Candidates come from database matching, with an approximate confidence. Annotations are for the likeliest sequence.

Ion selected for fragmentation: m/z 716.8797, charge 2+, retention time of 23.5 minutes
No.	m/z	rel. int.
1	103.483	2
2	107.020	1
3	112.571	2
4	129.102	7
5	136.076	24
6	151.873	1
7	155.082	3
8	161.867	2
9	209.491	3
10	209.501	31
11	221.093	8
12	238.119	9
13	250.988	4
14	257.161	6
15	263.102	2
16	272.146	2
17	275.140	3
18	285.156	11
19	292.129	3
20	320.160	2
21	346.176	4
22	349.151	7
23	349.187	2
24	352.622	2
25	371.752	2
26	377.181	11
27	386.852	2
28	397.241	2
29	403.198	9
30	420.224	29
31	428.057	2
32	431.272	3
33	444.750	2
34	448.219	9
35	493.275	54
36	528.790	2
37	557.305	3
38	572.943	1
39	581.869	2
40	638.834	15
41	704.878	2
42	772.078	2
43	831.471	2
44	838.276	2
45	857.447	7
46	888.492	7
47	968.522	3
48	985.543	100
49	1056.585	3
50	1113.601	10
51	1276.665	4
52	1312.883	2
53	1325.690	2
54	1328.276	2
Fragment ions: 431.272 -> y3 +QRK | 831.471 -> y7 | 888.492 -> y8 +G | 444.750 -> y8(2+) | 985.543 -> y9 +P | 493.275 -> y9(2+) | 1056.585 -> y10 +A | 528.790 -> y10(2+) | 1113.601 -> y11 +G | 557.305 -> y11(2+) | 1276.665 -> y12 +Y | 638.834 -> y12(2+) | 320.160 -> b3 +GVY | 377.181 -> b4 +G | 448.219 -> b5 +A | 968.522 -> y9-NH3 | 129.102 -> a2 | 349.187 -> a4 | 420.224 -> a5 | 155.082 -> int(PG) | 221.093 -> int(YG) | 292.129 -> int(YGA) | 136.076 -> imm(Y)
Top hit: GVYGAPGISAEQRK, 99%
Modifications: none
Precursor mass error: -1.5 ppm
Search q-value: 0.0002
Protein: Probable extra-cytoplasmic solute receptor,putative component of transport system, tripartite tricarboxylate transport (TTT) family (H16_A3718, Q0K5E7)
Residues: 253-266
Neutral mass: 1431.745 Da
Order not fixed by the main ion series: G1-V2, I8-E11, Q12-K14

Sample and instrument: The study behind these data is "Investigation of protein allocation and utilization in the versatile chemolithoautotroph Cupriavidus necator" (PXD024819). Sample: Cupriavidus necator H16. Proteins were proteolysed with trypsin. The peptide ions were fragmented by HCD; the mass spectrometer was Q Exactive HF.